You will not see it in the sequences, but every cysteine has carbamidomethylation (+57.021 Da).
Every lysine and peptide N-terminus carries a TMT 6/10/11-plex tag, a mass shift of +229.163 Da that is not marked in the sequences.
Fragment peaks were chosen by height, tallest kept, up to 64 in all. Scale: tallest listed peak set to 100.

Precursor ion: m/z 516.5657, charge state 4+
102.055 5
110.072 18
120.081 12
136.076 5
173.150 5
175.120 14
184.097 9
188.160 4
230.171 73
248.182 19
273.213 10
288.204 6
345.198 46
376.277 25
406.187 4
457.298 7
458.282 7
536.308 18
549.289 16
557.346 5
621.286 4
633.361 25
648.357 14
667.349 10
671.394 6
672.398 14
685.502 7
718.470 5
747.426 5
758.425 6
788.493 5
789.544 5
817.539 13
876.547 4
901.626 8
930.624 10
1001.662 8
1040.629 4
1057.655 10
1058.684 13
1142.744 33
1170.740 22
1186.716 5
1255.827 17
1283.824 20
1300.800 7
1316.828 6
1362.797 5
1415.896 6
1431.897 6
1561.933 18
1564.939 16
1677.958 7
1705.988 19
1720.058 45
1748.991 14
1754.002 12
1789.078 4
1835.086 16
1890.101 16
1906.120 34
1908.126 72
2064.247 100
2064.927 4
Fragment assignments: 376.277: y1+, 536.308: y2+, 667.349: y3+, 1057.655: b5+, 1170.740: b6+, 1283.824: b7+, 1040.629: b5-NH3+, 1142.744: a6+, 1255.827: a7+, 102.055: E immonium, 230.171: cleaved tag
Best match: RAEKNLLIMCK
Confidence: probable, 90%
Formula: C82[13C]12H166N21[15N]3O22S2; Mass error: -1.3 ppm; Bonds covered: 6 of 10; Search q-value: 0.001; Protein: HAUS augmin-like complex subunit 8 (HAUS8, Q9BT25); Precursor neutral mass: 2062.234 Da; Residues whose order the peaks leave open: R1-N5

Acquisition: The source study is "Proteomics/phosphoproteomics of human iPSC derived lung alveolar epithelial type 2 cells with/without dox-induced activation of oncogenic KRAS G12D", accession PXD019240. The specimen is from Homo sapiens. Recorded for this sample: strain: iPSC line with NKX2-1 GFP and SFTPC tdTomato reporters; material: iPSC-derived alveolar epithelial type 2 cells; genotype: doxycycline-inducible KRAS G12D in AAVS1; extract: whole proteome; tmt mix: doxycycline vs vehicle. Proteins were proteolysed with trypsin. Measured on Q Exactive HF-X. Peaks come from MaxQuant's processed lists, in which most multiply charged fragments are given as 1+.